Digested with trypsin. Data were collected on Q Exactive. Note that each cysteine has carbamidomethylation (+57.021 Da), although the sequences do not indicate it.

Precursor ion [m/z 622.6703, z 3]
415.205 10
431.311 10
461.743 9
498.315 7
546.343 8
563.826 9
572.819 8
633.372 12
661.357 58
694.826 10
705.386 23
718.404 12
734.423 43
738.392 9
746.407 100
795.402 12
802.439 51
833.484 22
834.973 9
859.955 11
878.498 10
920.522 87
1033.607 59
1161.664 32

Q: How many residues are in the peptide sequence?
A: 16 residues long.

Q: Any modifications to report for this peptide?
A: None.

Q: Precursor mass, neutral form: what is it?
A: (m/z − 1.00728) × 3 = 1864.989 Da.

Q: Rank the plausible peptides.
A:
#1 FNIGLCQLSVTSDKKR (confidence 99%)

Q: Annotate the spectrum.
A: {"415.205": "b4-NH3", "431.311": "y3", "546.343": "y4", "572.819": "y10-NH3++", "633.372": "y5", "661.357": "y11++", "734.423": "y6", "746.407": "y13++", "833.484": "y7", "920.522": "y8", "1033.607": "y9", "1161.664": "y10"}